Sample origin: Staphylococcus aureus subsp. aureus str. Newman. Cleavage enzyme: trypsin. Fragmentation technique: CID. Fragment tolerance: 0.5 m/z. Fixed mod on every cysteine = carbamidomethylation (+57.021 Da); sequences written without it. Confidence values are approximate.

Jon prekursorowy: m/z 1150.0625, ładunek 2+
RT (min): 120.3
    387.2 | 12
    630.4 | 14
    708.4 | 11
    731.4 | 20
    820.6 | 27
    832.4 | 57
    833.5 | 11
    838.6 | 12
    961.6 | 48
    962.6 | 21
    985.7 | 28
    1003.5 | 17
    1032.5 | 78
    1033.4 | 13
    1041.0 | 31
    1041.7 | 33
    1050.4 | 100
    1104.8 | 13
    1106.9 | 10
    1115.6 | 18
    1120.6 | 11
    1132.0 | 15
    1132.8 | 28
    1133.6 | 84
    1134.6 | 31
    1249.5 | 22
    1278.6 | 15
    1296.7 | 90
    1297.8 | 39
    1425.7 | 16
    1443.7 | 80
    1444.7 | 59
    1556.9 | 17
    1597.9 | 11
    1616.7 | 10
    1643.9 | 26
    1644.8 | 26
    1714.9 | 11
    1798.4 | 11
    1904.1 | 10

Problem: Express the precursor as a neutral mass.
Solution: The neutral mass is 2298.110 Da, from (m/z − 1.00728) × 2.

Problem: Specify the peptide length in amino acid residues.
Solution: Number of residues: 21.

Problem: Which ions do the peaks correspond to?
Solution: 387.2: y3 +AMR(+10), 630.4: y5 +QD, 731.4: y6 +T, 832.4: y7 +T, 961.6: y8 +E, 1032.5: y9 +A, 1133.6: y10 +T, 1296.7: y11 +Y, 1443.7: y12 +F, 1556.9: y13 +L, 1643.9: y14 +S, 1714.9: y15 +A, 1050.4: y19++, 1106.9: y20++ +L, 1003.5: b10, 1115.6: y10-H2O, 1278.6: y11-H2O, 1425.7: y12-H2O, 1041.0: y19-H2O++, 838.6: b9-H2O, 985.7: b10-H2O, 833.5: y7 isotope, 962.6: y8 isotope, 1033.4: y9 isotope, 1134.6: y10 isotope, 1297.8: y11 isotope, 1444.7: y12 isotope, 1644.8: y14 isotope

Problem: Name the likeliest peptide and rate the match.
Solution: {"SLPVSTASLFYTAETTQDAMR(+10)": "99%"}

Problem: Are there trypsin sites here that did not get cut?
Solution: Missed cleavages: none.

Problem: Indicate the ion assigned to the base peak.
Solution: mz=1050.4; ion=y19++; description=the last 19 residues (PVSTASLFYTAETTQDAMR), charge 2+

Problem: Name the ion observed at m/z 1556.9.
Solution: m/z 1556.9: y13, the last 13 residues (LFYTAETTQDAMR), charge 1+.

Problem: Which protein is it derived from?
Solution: Luciferase-like monooxygenase (NWMN_0331, A0A0H3K666), residues 241 to 261.